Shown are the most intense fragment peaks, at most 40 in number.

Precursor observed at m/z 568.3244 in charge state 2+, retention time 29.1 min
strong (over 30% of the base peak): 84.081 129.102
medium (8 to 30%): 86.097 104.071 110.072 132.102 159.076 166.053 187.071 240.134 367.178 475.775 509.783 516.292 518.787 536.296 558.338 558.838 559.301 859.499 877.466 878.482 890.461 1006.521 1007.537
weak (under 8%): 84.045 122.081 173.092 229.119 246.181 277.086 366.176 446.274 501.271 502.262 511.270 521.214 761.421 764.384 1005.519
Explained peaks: 84.045 -> E-H2O immonium, 84.081 -> K-NH3 immonium, 240.134 -> b2-H2O, 246.181 -> y2, 501.271 -> b8-NH3++, 509.783 -> b8++, 761.421 -> b6, 890.461 -> b7, 1007.537 -> y8
Plausible peptides:
* KEFKEVEKV, very high
Precursor mass error: +5.1 ppm; Bonds covered: 4 of 8; Taxon: Homo sapiens; Order taken from the database: E2-V6

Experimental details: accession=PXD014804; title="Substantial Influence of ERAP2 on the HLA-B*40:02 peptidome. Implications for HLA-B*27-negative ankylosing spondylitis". Sampled organism(s): Homo sapiens. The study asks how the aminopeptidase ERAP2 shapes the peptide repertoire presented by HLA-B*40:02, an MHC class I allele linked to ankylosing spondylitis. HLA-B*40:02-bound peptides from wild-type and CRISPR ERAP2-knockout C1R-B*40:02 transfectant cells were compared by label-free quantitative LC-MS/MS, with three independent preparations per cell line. Sample conditions: strain: HMy2.C1R transfected with HLA-B*40:02; material: B lymphoblastoid cells; extract: HLA class I-bound peptides (W6/32 immunoaffinity, acid elution). No enzymatic digestion preceded the measurement of these peptides. The spectra come from Q Exactive, and fragmentation was by HCD.